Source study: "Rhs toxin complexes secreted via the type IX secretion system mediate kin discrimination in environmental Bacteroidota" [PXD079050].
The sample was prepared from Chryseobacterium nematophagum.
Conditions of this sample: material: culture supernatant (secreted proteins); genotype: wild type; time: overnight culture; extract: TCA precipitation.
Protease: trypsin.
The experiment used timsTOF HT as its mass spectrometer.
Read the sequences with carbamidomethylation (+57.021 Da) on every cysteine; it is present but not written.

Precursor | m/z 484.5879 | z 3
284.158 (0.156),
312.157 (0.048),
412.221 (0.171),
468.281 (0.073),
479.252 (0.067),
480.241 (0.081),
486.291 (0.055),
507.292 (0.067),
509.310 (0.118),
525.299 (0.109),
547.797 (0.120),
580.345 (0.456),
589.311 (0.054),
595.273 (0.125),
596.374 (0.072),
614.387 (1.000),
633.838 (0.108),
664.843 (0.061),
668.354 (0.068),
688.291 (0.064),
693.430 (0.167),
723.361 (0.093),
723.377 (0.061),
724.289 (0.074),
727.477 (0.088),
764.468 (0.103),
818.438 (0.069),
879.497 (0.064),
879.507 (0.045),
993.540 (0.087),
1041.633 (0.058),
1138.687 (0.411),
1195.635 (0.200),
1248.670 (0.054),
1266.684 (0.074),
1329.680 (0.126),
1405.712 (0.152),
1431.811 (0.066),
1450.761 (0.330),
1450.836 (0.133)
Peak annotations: 509.310 [y(4)+]; 580.345 [y(5)+ +A]; 693.430 [y(6)+ +I]; 764.468 [y(7)+ +A]; 879.497 [y(8)+ +D]; 993.540 [y(9)+ +N]; 547.797 [y(10)++ +T]; 1195.635 [y(11)+ +T]; 633.838 [y(12)++ +A]; 688.291 [b(7)+]; 589.311 [y(11)-H2O++]; 1248.670 [y(12)-H2O+]
Top hit: NAATTNDAIASFKK (prob. 99%)
Mods: none | Theoretical neutral mass: 1450.7416 Da | Intensity explained: 29% | Bond coverage: 9 of 13 | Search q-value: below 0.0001